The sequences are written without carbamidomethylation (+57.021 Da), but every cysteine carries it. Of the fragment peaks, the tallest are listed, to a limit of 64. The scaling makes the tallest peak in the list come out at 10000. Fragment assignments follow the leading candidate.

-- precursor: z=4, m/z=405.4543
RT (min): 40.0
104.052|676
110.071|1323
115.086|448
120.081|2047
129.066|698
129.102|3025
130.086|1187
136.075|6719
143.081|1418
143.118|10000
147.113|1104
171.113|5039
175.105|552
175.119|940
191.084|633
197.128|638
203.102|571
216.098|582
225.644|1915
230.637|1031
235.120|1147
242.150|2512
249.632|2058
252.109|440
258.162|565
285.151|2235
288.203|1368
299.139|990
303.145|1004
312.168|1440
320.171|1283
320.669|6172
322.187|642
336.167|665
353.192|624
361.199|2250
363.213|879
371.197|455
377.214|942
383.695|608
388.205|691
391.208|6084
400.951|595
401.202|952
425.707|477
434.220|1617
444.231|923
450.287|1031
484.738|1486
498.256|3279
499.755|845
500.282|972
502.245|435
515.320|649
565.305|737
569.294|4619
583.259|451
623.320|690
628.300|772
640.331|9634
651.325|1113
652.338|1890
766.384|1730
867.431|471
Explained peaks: 147.113: y1, 225.644: y3 2+, 565.305: y4, 652.338: y5, 766.384: y6, 383.695: y6 2+, 867.431: y7, 434.220: y7 2+, 484.738: y8 2+, 320.171: b2, 391.208: b3, 651.325: b5, 129.102: y1-H2O, 130.086: y1-NH3, 425.707: y7-NH3 2+, 303.145: b2-NH3, 363.213: a3, 400.951: precursor-H2O 4+, 401.202: precursor-NH3 4+, 120.081: F immonium, 136.075: Y immonium
Peptide candidates:
#1 YRAPYTTNSDFRK: 0.99
Elemental formula: C72H107N21O22
Calculated monoisotopic mass: 1617.7900 Da
Precursor mass error: -1.1 ppm
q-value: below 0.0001
Order not shown by the fragments: Y1-R2, P4-Y5, F11-R12
Looks chimeric with: GLAAHWR (2+), giving 171.113: b2, 175.119: y1, 242.150: b3, 361.199: y2, 498.256: y3, 569.294: y4, 640.331: y5

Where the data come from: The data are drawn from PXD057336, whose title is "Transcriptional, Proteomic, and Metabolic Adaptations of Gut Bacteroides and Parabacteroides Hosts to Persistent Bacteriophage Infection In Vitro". Proteins were subjected to digestion with trypsin. The instrument was Orbitrap Exploris 480, and the fragmentation method was HCD.